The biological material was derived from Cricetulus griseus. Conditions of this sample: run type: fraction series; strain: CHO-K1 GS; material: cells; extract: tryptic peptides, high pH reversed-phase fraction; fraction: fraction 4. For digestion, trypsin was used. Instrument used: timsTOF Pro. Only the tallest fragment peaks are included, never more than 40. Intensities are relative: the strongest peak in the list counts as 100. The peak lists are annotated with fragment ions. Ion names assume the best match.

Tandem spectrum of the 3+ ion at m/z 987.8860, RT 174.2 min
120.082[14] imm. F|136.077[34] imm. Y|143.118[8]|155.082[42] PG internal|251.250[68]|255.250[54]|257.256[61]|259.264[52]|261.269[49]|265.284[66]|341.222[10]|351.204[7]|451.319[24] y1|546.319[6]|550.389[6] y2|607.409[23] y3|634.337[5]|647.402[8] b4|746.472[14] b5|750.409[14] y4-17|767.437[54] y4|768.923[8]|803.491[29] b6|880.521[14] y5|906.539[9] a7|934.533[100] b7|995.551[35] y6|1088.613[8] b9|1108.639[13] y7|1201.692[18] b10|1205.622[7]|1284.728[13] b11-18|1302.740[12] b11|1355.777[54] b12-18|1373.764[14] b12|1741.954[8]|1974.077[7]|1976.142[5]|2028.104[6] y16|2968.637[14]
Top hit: (tmtpro)-ALGTVGMPGLTAYFGLLDIC(cam)GVK(tmtpro)
ID confidence: near certain
Formula: C123[13C]14H223N27[15N]4O36S2; Precursor error: -0.1 ppm; Intensity explained: 56%; Bond coverage: 15 of 22; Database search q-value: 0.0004; Observed mass: 2960.636 Da; Cleavage: one end was not made by the enzyme; Order not fixed by the main ion series: A1-T4, P8-G9, Y13-L16